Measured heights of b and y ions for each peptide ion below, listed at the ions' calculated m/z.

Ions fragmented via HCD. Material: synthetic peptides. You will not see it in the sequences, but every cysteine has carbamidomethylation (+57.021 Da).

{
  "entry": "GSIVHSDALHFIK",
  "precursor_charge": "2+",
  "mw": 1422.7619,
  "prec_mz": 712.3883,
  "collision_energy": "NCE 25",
  "m_z": [258.145,260.197,407.265,494.272,509.259,534.285,544.324,582.793,583.819,639.336,930.504,1067.563],
  "relInt": [400,200,200,400,400,1000,200,800,600,800,800,800],
  "ann": ["b3","y2","y3","b5","b10 2+","y9 2+","y4","b11 2+","y10 2+","b12 2+","y8","y9"]
}

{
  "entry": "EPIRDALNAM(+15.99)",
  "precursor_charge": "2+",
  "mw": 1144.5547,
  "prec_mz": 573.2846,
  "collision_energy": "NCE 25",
  "m_z": [166.053,237.090,351.133,455.243,464.217,490.762,496.288,508.763,535.254,611.315,682.352,795.436,806.383,909.479,919.467,980.516],
  "relInt": [1000,800,300,40,70,50,20,50,10,10,40,150,50,210,20,230],
  "ann": ["y1","y2","y3","b8 2+","y4","b9 2+","b4","y9 2+","y5","b5","b6","b7","y7","b8","y8","b9"]
}

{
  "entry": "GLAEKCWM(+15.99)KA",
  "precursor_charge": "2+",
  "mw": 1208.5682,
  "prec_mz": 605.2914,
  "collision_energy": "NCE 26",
  "m_z": [171.113,218.150,242.150,365.185,371.193,484.720,520.239,551.265,560.768,576.781,659.318,711.295,839.390,845.397,968.433,992.433,1039.470],
  "relInt": [560,530,320,150,210,280,1000,150,220,200,220,360,480,260,390,660,720],
  "ann": ["b2","y2","b3","y3","b4","y7 2+","y8 2+","y4","b9 2+","y9 2+","b6","y5","y6","b7","y7","b8","y8"]
}

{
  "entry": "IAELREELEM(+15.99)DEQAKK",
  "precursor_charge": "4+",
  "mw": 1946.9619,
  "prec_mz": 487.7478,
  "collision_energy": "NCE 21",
  "m_z": [185.128,302.177,433.208,474.303,545.607,554.271,588.621,612.300,673.319],
  "relInt": [90,20,10,10,70,10,680,1000,10],
  "ann": ["b2","y5 2+","y7 2+","y4","y13 3+","y9 2+","y14 3+","y15 3+","b11 2+"]
}

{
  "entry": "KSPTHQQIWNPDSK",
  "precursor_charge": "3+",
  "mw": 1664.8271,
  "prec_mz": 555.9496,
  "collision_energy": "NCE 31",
  "m_z": [147.113,157.097,216.134,234.145,276.150,340.180,349.172,373.677,404.209,430.219,446.225,460.751,551.294,553.791,558.278,560.267,610.812,626.807,659.339,677.331,716.852,725.857,746.347,760.368,769.373,807.411,859.431,920.495,987.489,1106.574,1115.548,1220.617,1252.607,1353.655],
  "relInt": [194,11,247,785,75,129,54,22,258,22,699,161,194,86,22,312,269,269,11,118,194,1000,613,129,881,75,280,97,183,22,97,32,32,22],
  "ann": ["y1","b3 2+","b2","y2","b5 2+","b6 2+","y3","y6 2+","b7 2+","y7 2+","y4","b8 2+","b5","b9 2+","y9 2+","y5","b10 2+","y10 2+","b11 2+","y11 2+","b12 2+","y12 2+","y6","b13 2+","y13 2+","b7","y7","b8","y8","b9","y9","b10","y10","y11"]
}